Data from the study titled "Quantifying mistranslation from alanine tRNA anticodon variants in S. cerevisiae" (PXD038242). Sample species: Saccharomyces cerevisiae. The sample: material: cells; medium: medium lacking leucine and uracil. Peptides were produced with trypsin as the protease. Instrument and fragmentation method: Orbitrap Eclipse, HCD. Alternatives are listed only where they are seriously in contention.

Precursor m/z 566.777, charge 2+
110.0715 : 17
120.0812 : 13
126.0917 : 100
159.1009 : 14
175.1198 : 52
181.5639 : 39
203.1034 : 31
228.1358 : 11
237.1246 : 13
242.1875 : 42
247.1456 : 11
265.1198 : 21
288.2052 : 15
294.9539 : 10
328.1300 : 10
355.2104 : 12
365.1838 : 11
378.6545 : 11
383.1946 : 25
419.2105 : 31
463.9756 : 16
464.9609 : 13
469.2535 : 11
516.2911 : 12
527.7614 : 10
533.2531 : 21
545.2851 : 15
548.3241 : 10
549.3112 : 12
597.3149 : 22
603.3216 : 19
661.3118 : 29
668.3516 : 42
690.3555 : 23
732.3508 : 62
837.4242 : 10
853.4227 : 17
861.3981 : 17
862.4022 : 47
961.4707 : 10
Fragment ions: 175.1198 y1, 419.2105 y3, 533.2531 y4, 661.3118 y5, 732.3508 y6, 355.2104 y3-CH4SO, 469.2535 y4-CH4SO, 597.3149 y5-CH4SO, 668.3516 y6-CH4SO, 383.1946 b3-H2O, 203.1034 a2, 126.0917 K(ac)-NH3 immonium
Possible sequences:
- (ac)-STK(ac)AQNPM(ox)R, 99%
Matched intensity: 48% | Backbone bonds with an ion: 5 of 8 | Protein match: Large ribosomal subunit protein uL5B (RPL11B, Q3E757)